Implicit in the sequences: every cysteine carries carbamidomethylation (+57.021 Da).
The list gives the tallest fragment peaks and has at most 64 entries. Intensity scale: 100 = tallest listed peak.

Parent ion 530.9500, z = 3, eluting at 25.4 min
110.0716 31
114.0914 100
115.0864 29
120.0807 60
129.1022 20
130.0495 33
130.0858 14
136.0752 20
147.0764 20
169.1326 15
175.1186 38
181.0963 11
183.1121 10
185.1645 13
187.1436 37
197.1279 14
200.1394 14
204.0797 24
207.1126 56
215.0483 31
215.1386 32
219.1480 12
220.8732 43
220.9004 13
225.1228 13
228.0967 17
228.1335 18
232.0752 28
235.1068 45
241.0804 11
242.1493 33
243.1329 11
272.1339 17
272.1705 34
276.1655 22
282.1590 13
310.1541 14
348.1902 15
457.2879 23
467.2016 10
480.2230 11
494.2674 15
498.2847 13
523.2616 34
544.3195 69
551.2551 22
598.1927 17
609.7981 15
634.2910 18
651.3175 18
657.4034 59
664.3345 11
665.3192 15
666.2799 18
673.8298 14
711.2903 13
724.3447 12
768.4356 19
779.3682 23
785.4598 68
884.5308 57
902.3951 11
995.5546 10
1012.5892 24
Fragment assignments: [(175.12, "y1 +R"), (272.17, "y2 +P"), (457.29, "y4 +GK"), (544.32, "y5 +S"), (657.40, "y6 +L"), (785.46, "y7 +Q"), (884.53, "y8 +V"), (1012.59, "y9 +Q"), (232.08, "b2 +AC"), (768.44, "y7-NH3"), (995.55, "y9-NH3"), (498.28, "y9-NH3++"), (204.08, "a2"), (348.19, "internal SFL"), (120.08, "immonium F")]
Likeliest peptide: ACSFLQVQLSGKPR, firm
Modified residues: only the fixed ones
Chemical formula: C69H115N21O20S

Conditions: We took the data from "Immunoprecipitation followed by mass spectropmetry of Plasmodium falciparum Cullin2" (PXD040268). Biological source: Plasmodium falciparum 3D7. Conditions of this sample: material: asexual blood-stage parasites (saponin-isolated); genotype: PfCullin-2-cDDHA knock-in (HA-tagged); treatment: bait PfCullin-2-HA; extract: anti-HA immunoprecipitate. Proteins were cut into peptides with trypsin. How were the spectra acquired? On Q Exactive HF, using HCD.